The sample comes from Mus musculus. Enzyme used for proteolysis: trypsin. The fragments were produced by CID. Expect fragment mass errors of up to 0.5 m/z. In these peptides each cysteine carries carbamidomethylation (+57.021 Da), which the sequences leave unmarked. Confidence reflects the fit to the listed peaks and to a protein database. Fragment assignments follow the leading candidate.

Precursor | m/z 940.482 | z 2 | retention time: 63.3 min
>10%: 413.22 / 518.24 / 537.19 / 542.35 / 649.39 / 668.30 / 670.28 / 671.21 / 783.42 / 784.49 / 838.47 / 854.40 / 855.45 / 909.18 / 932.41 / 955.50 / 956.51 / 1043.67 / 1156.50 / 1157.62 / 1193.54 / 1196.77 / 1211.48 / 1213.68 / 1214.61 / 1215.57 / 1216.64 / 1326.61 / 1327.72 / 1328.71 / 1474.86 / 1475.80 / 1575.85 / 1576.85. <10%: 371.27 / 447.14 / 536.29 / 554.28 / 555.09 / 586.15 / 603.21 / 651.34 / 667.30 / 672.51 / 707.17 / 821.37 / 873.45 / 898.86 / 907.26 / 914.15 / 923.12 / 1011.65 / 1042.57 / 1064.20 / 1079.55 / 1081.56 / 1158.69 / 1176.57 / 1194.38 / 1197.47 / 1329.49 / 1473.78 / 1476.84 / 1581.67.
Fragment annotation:
m/z 413.22: y3 +LFK(+6)
m/z 542.35: y4 +E
m/z 670.28: y5 +Q
m/z 783.42: y6 +I
m/z 854.40: y7 +A
m/z 955.50: y8 +T
m/z 1042.57: y9 +S
m/z 1156.50: y10 +N
m/z 1213.68: y11 +G
m/z 1326.61: y12 +I
m/z 1473.78: y13 +F
m/z 554.28: b5
m/z 667.30: b6 +I
m/z 838.47: b8 +GN
m/z 536.29: b5-H2O
m/z 649.39: b6-H2O
m/z 707.17: b7-NH3
m/z 821.37: b8-NH3
m/z 907.26: b9-H2O
m/z 1079.55: b11-H2O
m/z 1193.54: b12-NH3
m/z 784.49: y6 M+1
m/z 956.51: y8 M+1
m/z 1194.38: b12-NH3 M+1
Proposed peptides:
1. M(ox)SATFIGNSTAIQELFK(+6): confident, 99%
Molecular formula: C77[13C]6H132N20O27S | Theoretical neutral mass: 1878.9493 Da | Share of listed intensity explained: 35% | Bonds covered: 11 of 16 | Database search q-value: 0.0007 | Neutral mass: 1878.949 Da